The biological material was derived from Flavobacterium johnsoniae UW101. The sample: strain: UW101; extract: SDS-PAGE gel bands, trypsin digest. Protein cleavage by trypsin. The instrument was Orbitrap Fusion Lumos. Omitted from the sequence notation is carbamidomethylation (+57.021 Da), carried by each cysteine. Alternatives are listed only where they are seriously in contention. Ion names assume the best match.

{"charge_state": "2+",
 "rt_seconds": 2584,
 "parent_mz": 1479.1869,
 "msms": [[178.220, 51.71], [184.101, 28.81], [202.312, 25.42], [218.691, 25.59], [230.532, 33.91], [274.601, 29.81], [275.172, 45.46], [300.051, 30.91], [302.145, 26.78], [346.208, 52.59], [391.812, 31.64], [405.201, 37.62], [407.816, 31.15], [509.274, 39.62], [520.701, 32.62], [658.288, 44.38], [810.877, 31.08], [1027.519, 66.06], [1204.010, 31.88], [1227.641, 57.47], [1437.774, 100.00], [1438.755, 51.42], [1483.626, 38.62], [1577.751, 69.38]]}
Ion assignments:
y3 +GAK 275.172
y4 +A 346.208
y5 +Y 509.274
y9 1027.519
y11 +SI 1227.641
y13 +PI 1437.774
b6-NH3 658.288
Best hit: SVNM[Oxidation]NLEYNYEM[Oxidation]PISIYNQIYAGAK (confidence 90%)
Modifications: oxidation on M4 and oxidation on M12
Elemental formula: C131H197N31O43S2
Calculated monoisotopic mass: 2956.3623 Da
Error: -1.0 ppm
Bond coverage: 6 of 24
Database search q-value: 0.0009
Protein's organism: Flavobacterium johnsoniae